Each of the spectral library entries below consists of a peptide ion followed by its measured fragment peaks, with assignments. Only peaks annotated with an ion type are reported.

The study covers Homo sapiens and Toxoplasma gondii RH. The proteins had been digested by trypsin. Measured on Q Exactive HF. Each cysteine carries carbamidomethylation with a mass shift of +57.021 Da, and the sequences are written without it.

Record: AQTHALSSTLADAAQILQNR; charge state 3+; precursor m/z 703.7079
110.072	7	imm. H
175.119	18	y1
201.125	12	LS internal
215.140	6	TL internal
258.109	8	ADA internal
289.163	7	y2
300.158	7	LAD internal
400.198	10	y3-NH3
417.223	23	y3
440.221	8	b9-H2O^2
496.771	6	b10-H2O^2
509.250	13	b5
530.306	81	y4
622.332	32	b6
634.316	12	b13^2
643.393	72	y5
692.357	19	y13-NH3^2
709.369	32	b7
754.419	25	y6-NH3
771.453	84	y6
778.393	33	b8-H2O
842.490	100	y7
879.441	90	b9-H2O
897.445	60	b9
913.524	33	y8
1028.547	70	y9
Chance of being right: 99%